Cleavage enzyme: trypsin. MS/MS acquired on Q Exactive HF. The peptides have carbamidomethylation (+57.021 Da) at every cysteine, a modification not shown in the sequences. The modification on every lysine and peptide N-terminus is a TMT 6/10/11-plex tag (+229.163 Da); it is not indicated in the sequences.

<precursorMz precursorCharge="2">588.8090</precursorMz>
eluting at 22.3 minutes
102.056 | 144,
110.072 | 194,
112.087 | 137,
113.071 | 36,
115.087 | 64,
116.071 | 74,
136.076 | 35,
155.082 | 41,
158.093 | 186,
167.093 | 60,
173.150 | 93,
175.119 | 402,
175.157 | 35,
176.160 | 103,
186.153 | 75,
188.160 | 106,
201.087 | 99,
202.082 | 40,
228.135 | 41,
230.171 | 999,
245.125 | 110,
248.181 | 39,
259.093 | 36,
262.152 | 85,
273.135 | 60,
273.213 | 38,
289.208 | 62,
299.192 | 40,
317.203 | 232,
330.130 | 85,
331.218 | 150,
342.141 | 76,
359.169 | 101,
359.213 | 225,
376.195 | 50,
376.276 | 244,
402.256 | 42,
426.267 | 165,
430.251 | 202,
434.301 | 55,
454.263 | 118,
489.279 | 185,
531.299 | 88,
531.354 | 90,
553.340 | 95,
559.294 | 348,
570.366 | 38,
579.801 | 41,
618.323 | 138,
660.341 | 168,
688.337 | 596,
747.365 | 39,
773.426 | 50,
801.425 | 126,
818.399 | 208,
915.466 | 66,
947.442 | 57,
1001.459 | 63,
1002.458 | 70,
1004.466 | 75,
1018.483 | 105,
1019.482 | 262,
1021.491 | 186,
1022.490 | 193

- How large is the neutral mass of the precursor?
  (m/z − 1.00728) × 2 = 1175.603 Da.

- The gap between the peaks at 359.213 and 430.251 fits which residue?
  A residue mass of 71.037, that of alanine (A), matches the observed gap of 71.038.

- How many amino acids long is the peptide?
  A total of 8 residues.

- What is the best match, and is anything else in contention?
  EAEELNSR
ID confidence: 99%

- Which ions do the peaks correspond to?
  175.119 = y1; 262.152 = y2; 376.195 = y3; 489.279 = y4; 618.323 = y5; 747.365 = y6; 818.399 = y7; 359.213 = b1; 430.251 = b2; 559.294 = b3; 688.337 = b4; 801.425 = b5; 915.466 = b6; 158.093 = y1-NH3; 245.125 = y2-NH3; 359.169 = y3-NH3; 331.218 = a1; 402.256 = a2; 531.299 = a3; 660.341 = a4; 773.426 = a5; 579.801 = precursor-H2O^2; 201.087 = internal AE; 202.082 = internal NS; 228.135 = internal LN; 259.093 = internal EE; 330.130 = internal AEE; 102.056 = E immonium; 112.087 = R-NH3 immonium; 230.171 = cleaved tag

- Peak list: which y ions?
  y1, y2, y3, y4, y5, y6 and y7.

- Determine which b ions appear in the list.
  b1, b2, b3, b4, b5 and b6.

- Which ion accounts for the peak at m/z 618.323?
  m/z 618.323 is identified as y5, representing the last 5 residues (ELNSR), charge 1+.

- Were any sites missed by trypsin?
  Missed sites: 0.